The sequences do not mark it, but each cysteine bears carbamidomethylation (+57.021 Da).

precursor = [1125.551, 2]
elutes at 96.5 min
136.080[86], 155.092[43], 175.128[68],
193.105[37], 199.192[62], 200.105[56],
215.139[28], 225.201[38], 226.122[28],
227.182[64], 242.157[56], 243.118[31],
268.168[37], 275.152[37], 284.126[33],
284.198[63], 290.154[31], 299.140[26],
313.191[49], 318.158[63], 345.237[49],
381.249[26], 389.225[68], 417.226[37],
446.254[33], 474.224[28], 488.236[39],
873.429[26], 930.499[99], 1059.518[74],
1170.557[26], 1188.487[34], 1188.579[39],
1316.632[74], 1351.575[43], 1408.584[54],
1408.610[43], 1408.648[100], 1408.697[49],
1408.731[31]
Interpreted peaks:
- 1408.648: y13
- 930.499: y9
- 1059.518: y10
- 227.182: b2
- 284.198: b3
- 200.105: int(GAA)
- 313.191: int(IGAA)
- 345.237: y3
- 1188.579: y11
- 226.122: int(APG)
- 1170.557: y11-18
Proposed peptide: LIGAAPGYVGYEEGGQLTEAVR
Posterior probability: 0.90
Modifications: none
Formula: C100H156N26O33
Calculated monoisotopic mass: 2249.1328 Da
Backbone bonds with an ion: 7 of 21
Source protein: Chaperone protein ClpB (clpB, P71404)
Protein positions: 646-667
Species: Helicobacter pylori
Measured neutral mass: 2249.087 Da
Order not fixed by the main ion series: A4-V9, G10-Y11, G14-E19, A20-R22

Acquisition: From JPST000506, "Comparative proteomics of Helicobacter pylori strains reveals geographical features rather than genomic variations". Recorded for this sample: organism: Helicobacter pylori. Digestion of the proteins employed trypsin.